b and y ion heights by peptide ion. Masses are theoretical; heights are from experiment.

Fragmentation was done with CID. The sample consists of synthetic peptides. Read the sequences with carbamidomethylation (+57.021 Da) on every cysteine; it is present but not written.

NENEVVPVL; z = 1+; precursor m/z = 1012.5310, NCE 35
ion 328.223: 20 y3
ion 358.136: 10 b3
ion 427.292: 70 y4
ion 487.178: 50 b4
ion 526.360: 10 y5
ion 586.247: 140 b5
ion 685.315: 999 b6
ion 782.368: 20 b7
ion 881.436: 300 b8

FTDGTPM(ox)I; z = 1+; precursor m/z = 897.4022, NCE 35
ion 279.137: 20 y2
ion 376.190: 999 y3
ion 477.238: 30 y4
ion 522.219: 40 b5
ion 619.272: 10 b6
ion 649.286: 40 y6
ion 766.308: 170 b7

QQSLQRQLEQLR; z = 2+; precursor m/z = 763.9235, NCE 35
ion 257.124: 79 b2
ion 288.203: 105 y2
ion 371.204: 53 b6^2
ion 416.262: 920 y3
ion 457.241: 53 b4
ion 535.807: 53 y8^2
ion 545.304: 289 y4
ion 556.296: 26 b9^2
ion 585.299: 79 b5
ion 592.349: 105 y9^2
ion 620.326: 105 b10^2
ion 635.865: 184 y10^2
ion 658.388: 263 y5
ion 676.868: 131 b11^2
ion 699.894: 447 y11^2
ion 741.400: 315 b6
ion 786.447: 526 y6
ion 869.459: 131 b7
ion 942.548: 53 y7
ion 982.543: 237 b8
ion 1111.585: 999 b9
ion 1239.644: 105 b10
ion 1352.728: 473 b11
ion 1398.781: 53 y11

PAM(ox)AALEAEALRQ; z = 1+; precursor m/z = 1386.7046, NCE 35
ion 416.262: 20 y3
ion 487.299: 380 y4
ion 571.291: 20 b6
ion 616.341: 20 y5
ion 687.378: 999 y6
ion 700.333: 30 b7
ion 771.371: 70 b8
ion 816.421: 90 y7
ion 900.413: 130 b9
ion 929.505: 70 y8
ion 971.450: 140 b10
ion 1000.542: 60 y9
ion 1071.579: 240 y10
ion 1084.534: 110 b11
ion 1218.615: 50 y11
ion 1240.635: 979 b12
ion 1289.652: 30 y12

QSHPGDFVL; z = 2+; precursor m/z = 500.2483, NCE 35
ion 231.170: 40 y2
ion 353.157: 40 b3
ion 378.239: 50 y3
ion 385.167: 60 b7^2
ion 434.701: 999 b8^2
ion 493.266: 10 y4
ion 622.258: 30 b6
ion 647.340: 60 y6
ion 769.326: 120 b7
ion 868.395: 250 b8

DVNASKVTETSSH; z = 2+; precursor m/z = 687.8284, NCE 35
ion 215.103: 60 b2
ion 243.109: 130 y2
ion 329.146: 250 b3
ion 330.141: 160 y3
ion 331.143: 20 y6^2
ion 400.183: 260 b4
ion 431.188: 420 y4
ion 444.725: 30 y8^2
ion 487.215: 190 b5
ion 488.241: 130 y9^2
ion 523.759: 170 y10^2
ion 560.231: 220 y5
ion 580.781: 739 y11^2
ion 610.294: 20 b12^2
ion 615.310: 80 b6
ion 630.315: 889 y12^2
ion 661.279: 999 y6
ion 714.378: 380 b7
ion 760.347: 919 y7
ion 815.426: 150 b8
ion 888.442: 480 y8
ion 944.468: 280 b9
ion 975.474: 809 y9
ion 1045.516: 100 b10
ion 1046.511: 340 y10
ion 1132.548: 110 b11
ion 1160.554: 180 y11
ion 1219.580: 270 b12

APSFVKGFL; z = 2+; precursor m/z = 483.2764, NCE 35
ion 169.097: 110 b2
ion 256.129: 30 b3
ion 279.170: 20 y2
ion 336.192: 20 y3
ion 399.231: 80 y7^2
ion 403.198: 100 b4
ion 417.729: 110 b8^2
ion 447.758: 999 y8^2
ion 464.287: 110 y4
ion 502.266: 40 b5
ion 563.355: 270 y5
ion 630.361: 30 b6
ion 687.382: 20 b7
ion 710.424: 120 y6
ion 797.456: 390 y7
ion 834.451: 110 b8
ion 894.508: 10 y8

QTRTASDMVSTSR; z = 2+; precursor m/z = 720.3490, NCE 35
ion 386.215: 64 b3
ion 450.231: 85 y4
ion 549.299: 64 y5
ion 605.796: 85 y11^2
ion 633.293: 42 b12^2
ion 656.320: 213 y12^2
ion 680.340: 999 y6
ion 760.358: 701 b7
ion 795.367: 64 y7
ion 882.399: 128 y8
ion 891.399: 85 b8
ion 953.436: 106 y9
ion 990.467: 106 b9
ion 1054.483: 213 y10
ion 1077.499: 42 b10
ion 1178.547: 42 b11
ion 1265.579: 64 b12

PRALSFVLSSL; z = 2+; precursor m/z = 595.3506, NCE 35
ion 219.134: 150 y2
ion 254.161: 40 b2
ion 306.166: 100 y3
ion 336.695: 20 b6^2
ion 386.229: 70 b7^2
ion 419.250: 120 y4
ion 438.282: 100 b4
ion 442.771: 100 b8^2
ion 486.287: 170 b9^2
ion 518.318: 220 y5
ion 525.314: 60 b5
ion 529.803: 999 b10^2
ion 546.824: 200 y10^2
ion 672.383: 300 b6
ion 771.451: 470 b7
ion 884.535: 410 b8
ion 936.540: 20 y9
ion 971.567: 170 b9
ion 1058.599: 80 b10

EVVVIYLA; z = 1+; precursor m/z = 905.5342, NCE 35
ion 328.187: 10 b3
ion 427.255: 40 b4
ion 479.286: 20 y4
ion 540.339: 130 b5
ion 578.355: 20 y5
ion 677.423: 10 y6
ion 703.403: 440 b6
ion 816.487: 999 b7